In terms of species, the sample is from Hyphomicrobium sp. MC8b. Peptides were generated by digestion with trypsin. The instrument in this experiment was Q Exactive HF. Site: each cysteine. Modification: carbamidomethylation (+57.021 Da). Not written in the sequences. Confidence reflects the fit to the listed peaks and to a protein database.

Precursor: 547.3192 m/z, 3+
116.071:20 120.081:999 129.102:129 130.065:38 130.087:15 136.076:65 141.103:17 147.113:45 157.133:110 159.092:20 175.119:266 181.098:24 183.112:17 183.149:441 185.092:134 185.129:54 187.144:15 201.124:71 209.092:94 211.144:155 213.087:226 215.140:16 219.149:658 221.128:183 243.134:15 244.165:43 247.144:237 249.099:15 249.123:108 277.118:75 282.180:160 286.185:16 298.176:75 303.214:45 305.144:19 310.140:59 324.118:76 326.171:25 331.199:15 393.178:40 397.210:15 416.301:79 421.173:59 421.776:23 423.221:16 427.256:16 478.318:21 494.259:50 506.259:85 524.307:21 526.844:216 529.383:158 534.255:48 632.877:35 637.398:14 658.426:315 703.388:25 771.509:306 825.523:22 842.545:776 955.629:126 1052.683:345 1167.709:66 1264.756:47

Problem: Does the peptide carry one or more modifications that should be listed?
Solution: No modification to report.

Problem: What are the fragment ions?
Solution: {"120.081": "immonium F", "157.133": "int(IA-CO)", "175.119": "y1", "183.149": "int(PI-CO)", "185.092": "int(PD-CO)", "185.129": "int(IA)", "211.144": "int(PI)", "213.087": "int(PD)", "215.140": "int(IE-CO)", "219.149": "a2", "243.134": "int(IE)", "247.144": "b2", "249.123": "int(FE-CO)", "277.118": "int(FE)", "282.180": "int(PIA)", "286.185": "y2-NH3", "303.214": "y2", "310.140": "int(PDP)", "326.171": "int(DPI)", "397.210": "int(DPIA)", "416.301": "y3", "421.776": "y7++", "423.221": "int(PDPI)", "427.256": "int(IAIE)", "478.318": "y8++", "494.259": "int(PDPIA)", "524.307": "int(PIAIE)", "526.844": "y9++", "529.383": "y4", "658.426": "y5", "771.509": "y6", "825.523": "y7-NH3", "842.545": "y7", "955.629": "y8", "1052.683": "y9", "1167.709": "y10", "1264.756": "y11"}

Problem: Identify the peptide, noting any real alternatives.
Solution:
#1 VFEPDPIAIEILKR, 99%

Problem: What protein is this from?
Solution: Pyrroloquinoline quinone biosynthesis protein D (SAMN04488557_3869, A0A1I7NVX6, Hyphomicrobium facile), residues 43 to 56 (shared; other genes: 1).

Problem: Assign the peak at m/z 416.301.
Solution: m/z 416.301, ion y3, the last 3 residues (LKR), charge 1+.

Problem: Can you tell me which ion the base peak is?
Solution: The ion immonium F gives the peak at m/z 120.081; it corresponds to the immonium ion of phenylalanine.